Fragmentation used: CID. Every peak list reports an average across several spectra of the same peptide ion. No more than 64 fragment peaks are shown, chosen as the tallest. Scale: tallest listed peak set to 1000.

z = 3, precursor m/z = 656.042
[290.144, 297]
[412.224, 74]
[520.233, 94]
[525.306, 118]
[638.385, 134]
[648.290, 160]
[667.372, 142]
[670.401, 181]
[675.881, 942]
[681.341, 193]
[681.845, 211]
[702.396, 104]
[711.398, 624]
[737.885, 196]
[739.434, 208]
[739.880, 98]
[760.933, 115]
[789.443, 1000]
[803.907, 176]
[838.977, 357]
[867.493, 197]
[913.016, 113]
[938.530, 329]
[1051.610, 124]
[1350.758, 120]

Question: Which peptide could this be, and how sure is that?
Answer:
1) AAFVGVAPTTLAQTILQHK (99%)

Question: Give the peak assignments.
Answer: 290.14 [b3], 412.22 [y3], 525.31 [y4], 638.39 [y5], 667.37 [y12-NH3^2], 675.88 [y12^2], 702.40 [y13-H2O^2], 711.40 [y13^2], 739.43 [y6], 760.93 [y14^2], 789.44 [y15^2], 838.98 [y16^2], 867.49 [y7], 938.53 [y8], 1051.61 [y9], 1350.76 [y12]